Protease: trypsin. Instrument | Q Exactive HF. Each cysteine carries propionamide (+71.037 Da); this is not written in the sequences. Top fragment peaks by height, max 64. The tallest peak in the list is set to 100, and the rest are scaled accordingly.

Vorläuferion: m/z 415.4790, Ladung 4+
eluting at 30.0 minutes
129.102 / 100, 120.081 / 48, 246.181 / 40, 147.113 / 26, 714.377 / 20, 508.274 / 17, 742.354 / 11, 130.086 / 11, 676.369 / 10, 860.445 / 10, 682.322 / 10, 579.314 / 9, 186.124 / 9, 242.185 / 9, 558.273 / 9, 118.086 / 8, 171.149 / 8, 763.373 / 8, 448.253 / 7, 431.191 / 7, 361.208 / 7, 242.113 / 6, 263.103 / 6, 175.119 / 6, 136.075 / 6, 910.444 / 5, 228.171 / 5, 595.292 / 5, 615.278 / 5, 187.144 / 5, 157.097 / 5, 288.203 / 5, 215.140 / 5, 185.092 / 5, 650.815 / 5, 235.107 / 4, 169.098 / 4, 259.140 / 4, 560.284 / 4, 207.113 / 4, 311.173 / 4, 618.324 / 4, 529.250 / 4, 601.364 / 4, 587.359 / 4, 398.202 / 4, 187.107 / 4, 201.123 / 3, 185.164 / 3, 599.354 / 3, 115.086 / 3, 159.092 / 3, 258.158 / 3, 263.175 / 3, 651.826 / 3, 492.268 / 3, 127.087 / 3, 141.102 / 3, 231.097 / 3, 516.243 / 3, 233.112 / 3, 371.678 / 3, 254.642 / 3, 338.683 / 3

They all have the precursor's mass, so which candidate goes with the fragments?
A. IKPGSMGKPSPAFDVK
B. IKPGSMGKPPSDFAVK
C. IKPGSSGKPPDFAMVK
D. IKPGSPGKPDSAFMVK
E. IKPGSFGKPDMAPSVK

IKPGSMGKPSPAFDVK (A).

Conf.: confident, 99%
Interpreted peaks: y_1-18 = 129.10, immonium F = 120.08, y_2 = 246.18, y_1 = 147.11, y_4 = 508.27, y_1-17 = 130.09, y_6 = 676.37, y_8 = 860.45, y_5 = 579.31, b_2 = 242.19, internal PGSMGK = 558.27, internal PAFD = 431.19, y_3 = 361.21, internal PGS = 242.11, y_2-18 = 228.17, internal PSPAFD = 615.28, y_13-18(2+) = 651.83, b_10(2+) = 492.27, y_4(2+) = 254.64, y_6(2+) = 338.68